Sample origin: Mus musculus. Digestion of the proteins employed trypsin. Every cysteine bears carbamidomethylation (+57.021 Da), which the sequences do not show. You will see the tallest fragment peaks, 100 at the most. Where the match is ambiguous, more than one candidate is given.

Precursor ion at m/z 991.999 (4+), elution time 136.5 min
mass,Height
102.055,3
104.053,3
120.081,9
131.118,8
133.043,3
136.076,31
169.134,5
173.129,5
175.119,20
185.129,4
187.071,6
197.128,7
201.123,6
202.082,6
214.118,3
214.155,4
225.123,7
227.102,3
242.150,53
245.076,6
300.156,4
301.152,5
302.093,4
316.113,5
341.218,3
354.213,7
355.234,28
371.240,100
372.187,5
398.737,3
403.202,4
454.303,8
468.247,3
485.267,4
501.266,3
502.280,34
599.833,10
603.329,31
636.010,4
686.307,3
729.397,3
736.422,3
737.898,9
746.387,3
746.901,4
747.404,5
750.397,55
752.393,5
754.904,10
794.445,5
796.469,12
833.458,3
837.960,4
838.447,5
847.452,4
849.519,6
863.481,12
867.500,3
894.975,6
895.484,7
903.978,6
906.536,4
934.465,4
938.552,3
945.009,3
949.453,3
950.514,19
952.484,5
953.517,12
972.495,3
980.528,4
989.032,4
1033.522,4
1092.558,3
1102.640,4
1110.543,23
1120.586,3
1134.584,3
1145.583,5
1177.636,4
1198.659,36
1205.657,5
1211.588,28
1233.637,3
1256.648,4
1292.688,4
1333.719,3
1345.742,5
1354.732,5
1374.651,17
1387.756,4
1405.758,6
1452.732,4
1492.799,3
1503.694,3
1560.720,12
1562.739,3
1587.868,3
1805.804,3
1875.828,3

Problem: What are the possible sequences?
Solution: IQLVSSTPHELSISISNVALADEGEYTCSIFTMPVR
Estimated probability: 99%

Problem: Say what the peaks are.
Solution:
- y(3), 371.24
- y(6), 750.40
- b(2), 242.15
- y(4), 502.28
- imm(Y), 136.08
- y(5), 603.33
- y(10), 1211.59
- b(3), 355.23
- y(9), 1110.54
- y(1), 175.12
- y(8), 950.51
- y(11), 1374.65
- b(18)++, 953.52
- y(13), 1560.72
- y(7), 863.48
- b(14)-H2O++, 737.90
- imm(F), 120.08
- b(4), 454.30
- b(17)-H2O++ isotope, 895.48
- b(2)-NH3, 225.12
- y(3)-NH3, 354.21
- b(13), 1405.76
- b(17)++, 903.98
- int. LS, 201.12
- int. AD, 187.07
- int. SN, 202.08
- int. DE, 245.08
- b(17)-H2O++, 894.98
- int. LS-CO, 173.13
- b(11), 1205.66
- b(15)-H2O++, 794.45
- int. SNVA, 372.19
- int. ADE, 316.11
- int. SNV, 301.15
- b(16)-NH3++, 838.45
- b(14)++ isotope, 747.40
- a(2), 214.16
- b(19)-NH3++, 980.53
- b(19)++, 989.03
- int. LAD, 300.16
- b(12), 1292.69
- b(14)++, 746.90
- b(16)-H2O++, 837.96
- b(13)-H2O, 1387.76
- int. AL, 185.13
- y(12), 1503.69
- imm(E), 102.06
- imm(C(cam)), 133.04
- b(14), 1492.80
- b(10), 1092.56
- int. QLV, 341.22
- y(16), 1875.83
- int. NV, 214.12
- b(18)-NH3++, 945.01
- imm(M), 104.05
- b(15)-H2O, 1587.87
Probably mixed in: VPLPSEILGPVDQYLGVPYAAPPIGEKR/3 at m/z 992.55, with b(2) 197.13, b(7) 736.42, y(7) 796.47, y(8) 867.50, y(11) 1198.66, b(13) 1345.74